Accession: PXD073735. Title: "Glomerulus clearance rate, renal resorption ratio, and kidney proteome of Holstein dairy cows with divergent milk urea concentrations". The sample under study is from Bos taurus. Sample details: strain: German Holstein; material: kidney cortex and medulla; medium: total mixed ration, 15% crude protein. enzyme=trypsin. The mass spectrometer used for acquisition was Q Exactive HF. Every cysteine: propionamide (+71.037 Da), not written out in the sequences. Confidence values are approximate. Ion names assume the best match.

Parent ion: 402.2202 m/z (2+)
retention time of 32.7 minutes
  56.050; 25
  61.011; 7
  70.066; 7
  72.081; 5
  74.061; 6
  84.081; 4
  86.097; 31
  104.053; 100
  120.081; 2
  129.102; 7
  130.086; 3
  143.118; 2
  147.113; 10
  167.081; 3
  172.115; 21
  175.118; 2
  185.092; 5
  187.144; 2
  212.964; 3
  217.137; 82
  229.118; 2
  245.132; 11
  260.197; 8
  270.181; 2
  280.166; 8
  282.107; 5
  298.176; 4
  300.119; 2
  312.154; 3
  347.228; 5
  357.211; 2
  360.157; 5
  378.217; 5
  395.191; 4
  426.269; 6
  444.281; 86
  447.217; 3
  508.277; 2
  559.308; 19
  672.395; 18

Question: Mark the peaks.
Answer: 147.113 y1 +K, 260.197 y2 +I, 347.228 y3 +S, 444.281 y4 +P, 559.308 y5 +D, 672.395 y6 +L, 245.132 b2 +ML, 360.157 b3 +D, 129.102 y1-H2O, 130.086 y1-NH3, 426.269 y4-H2O, 217.137 a2, 167.081 int(PS-H2O), 185.092 int(PS), 229.118 int(LD), 280.166 int(PSI-H2O), 282.107 int(DPS-H2O), 298.176 int(PSI), 300.119 int(DPS), 70.066 imm. P, 84.081 imm. K-NH3, 86.097 imm. L/I, 104.053 imm. M

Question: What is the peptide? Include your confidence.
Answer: MLDPSIK
Match confidence: secure
Not ruled out: none